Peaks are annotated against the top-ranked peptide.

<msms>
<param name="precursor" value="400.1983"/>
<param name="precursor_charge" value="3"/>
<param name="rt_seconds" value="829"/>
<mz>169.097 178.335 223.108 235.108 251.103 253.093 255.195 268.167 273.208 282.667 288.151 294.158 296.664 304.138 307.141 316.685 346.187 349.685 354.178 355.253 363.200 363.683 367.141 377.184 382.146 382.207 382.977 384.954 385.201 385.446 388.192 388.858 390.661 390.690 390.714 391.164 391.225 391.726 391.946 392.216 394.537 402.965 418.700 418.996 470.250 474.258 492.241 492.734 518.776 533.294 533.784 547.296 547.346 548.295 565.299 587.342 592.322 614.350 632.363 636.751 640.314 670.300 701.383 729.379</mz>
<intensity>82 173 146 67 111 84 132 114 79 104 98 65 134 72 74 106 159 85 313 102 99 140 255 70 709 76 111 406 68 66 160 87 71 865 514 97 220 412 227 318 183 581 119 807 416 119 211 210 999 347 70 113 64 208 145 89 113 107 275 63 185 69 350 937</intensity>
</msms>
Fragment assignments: 288.151 [b6-NH3^2+]; 296.664 [b6^2+]; 304.138 [y5^2+]; 354.178 [b7^2+]; 363.200 [y3]; 418.700 [b8^2+]; 492.241 [y4]; 592.322 [b6]
Candidate sequences:
  GHGINIDESTR (likely, 80%)
Measured neutral mass: 1197.573 Da

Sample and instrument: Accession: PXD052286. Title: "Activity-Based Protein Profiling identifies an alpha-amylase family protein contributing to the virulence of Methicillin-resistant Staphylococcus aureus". The sample comes from Staphylococcus aureus. Sample details: strain: USA300 JE2; material: cells; medium: tryptic soy agar with 100 mM MgCl2; time: 24 h growth; extract: streptavidin enrichment of probe-labelled proteins. Proteolytic enzyme: trypsin. Instrument and fragmentation method: LTQ Orbitrap, CID.